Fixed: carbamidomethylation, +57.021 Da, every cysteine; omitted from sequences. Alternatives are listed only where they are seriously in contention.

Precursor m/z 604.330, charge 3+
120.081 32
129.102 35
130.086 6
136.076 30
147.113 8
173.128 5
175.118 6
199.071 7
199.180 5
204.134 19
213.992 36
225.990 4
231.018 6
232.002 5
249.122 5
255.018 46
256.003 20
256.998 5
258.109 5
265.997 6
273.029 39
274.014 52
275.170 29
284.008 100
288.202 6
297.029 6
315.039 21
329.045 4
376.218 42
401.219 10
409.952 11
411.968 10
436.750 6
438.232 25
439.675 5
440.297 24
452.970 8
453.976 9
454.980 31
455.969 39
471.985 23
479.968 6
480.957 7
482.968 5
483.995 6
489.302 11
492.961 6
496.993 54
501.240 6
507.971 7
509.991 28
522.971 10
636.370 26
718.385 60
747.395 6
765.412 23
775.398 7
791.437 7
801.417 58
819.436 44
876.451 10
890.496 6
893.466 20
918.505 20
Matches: {"RIGLYDTVQEFLTAGK": "99%"}
Calculated mass: 1809.9625 Da; Intensity explained: 45%; Bond coverage: 11 of 15; Source protein: Mitochondrial brown fat uncoupling protein 1 (UCP1, P25874); Species: Homo sapiens; Neutral mass: 1809.968 Da
Interpreted peaks:
imm(F): 120.081
y1-H2O: 129.102
y1-NH3: 130.086
imm(Y): 136.076
y1: 147.113
y2: 204.134
QE internal: 258.109
y3: 275.170
y4: 376.218
b7-H2O 2+: 401.219
y8-H2O 2+: 438.232
b4: 440.297
y5: 489.302
y6: 636.370
b6: 718.385
y7-H2O: 747.395
y7: 765.412
a7: 791.437
b7-H2O: 801.417
b7: 819.436
y8-NH3: 876.451
y8: 893.466
b8: 918.505

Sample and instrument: Organism: Homo sapiens. The method of fragmentation was HCD.